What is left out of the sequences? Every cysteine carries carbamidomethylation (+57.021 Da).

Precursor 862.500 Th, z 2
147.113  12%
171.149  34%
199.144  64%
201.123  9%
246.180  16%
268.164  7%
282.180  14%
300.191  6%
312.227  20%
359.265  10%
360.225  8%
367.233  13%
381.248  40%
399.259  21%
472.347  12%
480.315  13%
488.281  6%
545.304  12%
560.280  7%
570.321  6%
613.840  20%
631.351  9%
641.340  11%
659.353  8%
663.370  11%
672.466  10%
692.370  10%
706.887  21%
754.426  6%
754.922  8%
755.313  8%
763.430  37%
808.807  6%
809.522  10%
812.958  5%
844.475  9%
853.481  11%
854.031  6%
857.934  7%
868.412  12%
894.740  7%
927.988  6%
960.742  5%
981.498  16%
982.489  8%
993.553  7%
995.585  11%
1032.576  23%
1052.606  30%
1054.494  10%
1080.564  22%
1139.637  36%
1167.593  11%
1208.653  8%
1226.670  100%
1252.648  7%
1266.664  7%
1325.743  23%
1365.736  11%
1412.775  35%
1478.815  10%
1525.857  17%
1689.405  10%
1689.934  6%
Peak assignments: [(147.113, "y1+"), (246.180, "y2+"), (359.265, "y3+"), (472.347, "y4+"), (672.466, "y6+"), (809.522, "y7+"), (995.585, "y9+"), (1052.606, "y10+"), (1139.637, "y11+"), (570.321, "y11++"), (1226.670, "y12+"), (613.840, "y12++"), (1325.743, "y13+"), (663.370, "y13++"), (1412.775, "y14+"), (706.887, "y14++"), (1525.857, "y15+"), (763.430, "y15++"), (812.958, "y16++"), (199.144, "b2+"), (312.227, "b3+"), (399.259, "b4+"), (1252.648, "b13+"), (1365.736, "b14+"), (1478.815, "b15+"), (1208.653, "y12-H2O+"), (754.426, "y15-H2O++"), (754.922, "y15-NH3++"), (381.248, "b4-H2O+"), (480.315, "b5-H2O+"), (171.149, "a2+"), (201.123, "int(LS)"), (282.180, "int(VLS-H2O)"), (300.191, "int(VLS)")]
Plausible peptides:
1. VVLSVSSGGQ(+0.98)HTVLLVK: 0.99
Mods: deamidation on Q10
Formula: C77H134N20O24
Theoretical neutral mass: 1722.9880 Da
Share of listed intensity explained: 71%
Bonds covered: 14 of 16
Protein: Regulator of chromosome condensation (RCC1, P18754)
Protein's organism: Homo sapiens
Precursor neutral mass: 1722.985 Da
Order taken from the database: G9-Q10, T12-V13

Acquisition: In terms of species, the sample is from Homo sapiens. Conditions of this sample: run type: fraction series; strain: HEK293; material: cells; fraction: 23. Protein cleavage by trypsin. Peptide fragmentation: HCD.